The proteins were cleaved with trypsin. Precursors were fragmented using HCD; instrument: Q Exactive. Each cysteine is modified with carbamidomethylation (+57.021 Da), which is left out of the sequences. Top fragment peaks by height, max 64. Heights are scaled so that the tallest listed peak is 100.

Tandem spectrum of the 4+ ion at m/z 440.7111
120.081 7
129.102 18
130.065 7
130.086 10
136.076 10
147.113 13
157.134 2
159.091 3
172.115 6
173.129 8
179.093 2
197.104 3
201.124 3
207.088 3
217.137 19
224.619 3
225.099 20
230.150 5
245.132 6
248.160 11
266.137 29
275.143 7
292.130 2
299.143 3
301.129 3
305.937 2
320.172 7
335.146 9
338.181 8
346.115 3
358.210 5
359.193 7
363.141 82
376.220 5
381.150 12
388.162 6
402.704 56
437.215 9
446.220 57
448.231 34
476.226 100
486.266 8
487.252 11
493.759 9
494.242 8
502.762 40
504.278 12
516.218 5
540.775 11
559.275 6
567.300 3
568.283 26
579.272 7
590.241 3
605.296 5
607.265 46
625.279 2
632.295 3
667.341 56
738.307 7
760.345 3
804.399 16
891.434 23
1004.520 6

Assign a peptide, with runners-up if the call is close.
1. ENHLMMLSHYQQTK (very high)

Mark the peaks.
129.102 → y1-H2O
130.086 → y1-NH3
136.076 → immonium Y
147.113 → y1
173.129 → int. LS-CO
197.104 → int. SH-CO
201.124 → int. LS
207.088 → int. SH-H2O
217.137 → int. LM-CO
225.099 → int. SH
230.150 → y2-H2O
245.132 → int. LM
248.160 → y2
292.130 → int. YQ
301.129 → int. HY
320.172 → int. LSH-H2O
338.181 → int. LSH
358.210 → y3-H2O
359.193 → y3-NH3
363.141 → b3-H2O
376.220 → y3
381.150 → b3
388.162 → int. SHY
402.704 → y6^2+
437.215 → y7-H2O^2+
446.220 → y7^2+
476.226 → b4-H2O
486.266 → y4-H2O
487.252 → y4-NH3
493.759 → y8-H2O^2+
502.762 → y8^2+
504.278 → y4
516.218 → int. SHYQ
559.275 → y9-H2O^2+
568.283 → y9^2+
607.265 → b5-H2O
625.279 → b5
667.341 → y5
738.307 → b6-H2O
804.399 → y6
891.434 → y7
1004.520 → y8